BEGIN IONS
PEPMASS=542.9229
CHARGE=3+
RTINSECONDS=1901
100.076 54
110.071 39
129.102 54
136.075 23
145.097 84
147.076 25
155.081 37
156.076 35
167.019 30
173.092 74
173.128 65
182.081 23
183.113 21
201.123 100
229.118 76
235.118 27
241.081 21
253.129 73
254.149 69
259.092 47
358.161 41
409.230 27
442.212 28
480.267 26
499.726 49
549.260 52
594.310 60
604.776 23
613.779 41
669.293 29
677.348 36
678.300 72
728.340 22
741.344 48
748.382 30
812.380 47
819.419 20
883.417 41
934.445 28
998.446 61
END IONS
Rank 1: ATVEEVDAAM(+15.99)NARPH (confidence 0.99)
Elemental formula: C66H107N21O25S
Calculated monoisotopic mass: 1625.7468 Da
Mass error: +0.1 ppm
Matched intensity: 87%
Cleavages seen: 13 of 14
Measured neutral mass: 1625.747 Da
Cleavage: one end was not made by the enzyme
Fragment matches: 110.071 = immonium H; 145.097 = a2; 155.081 = b2-H2O; 156.076 = y1; 173.092 = b2; 173.128 = TV-CO internal; 183.113 = TV-H2O internal; 201.123 = TV internal; 229.118 = VE internal; 235.118 = y2-H2O; 241.081 = EE-H2O internal; 253.129 = y2; 254.149 = b3-H2O; 259.092 = EE internal; 358.161 = VEE internal; 409.230 = y3; 442.212 = y8^2; 480.267 = y4; 499.726 = y9^2; 549.260 = y10^2; 594.310 = y5; 604.776 = y11-H2O^2; 613.779 = y11^2; 669.293 = y12-H2O^2; 677.348 = y6-CH4SO; 678.300 = y12^2; 741.344 = y6; 748.382 = y7-CH4SO; 812.380 = y7; 819.419 = y8-CH4SO; 883.417 = y8; 934.445 = y9-CH4SO; 998.446 = y9

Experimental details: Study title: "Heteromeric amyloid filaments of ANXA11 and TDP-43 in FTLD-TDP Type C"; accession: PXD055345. Taxon: Homo sapiens. Experimental condition: material: prefrontal cortex, sarkosyl-insoluble filament extract; clinical group: FTLD-TDP type C; extract: sarkosyl-insoluble, chymotrypsin digest; fraction: 1. Enzyme: chymotrypsin. Acquisition details: instrument Q Exactive Plus, fragmentation HCD.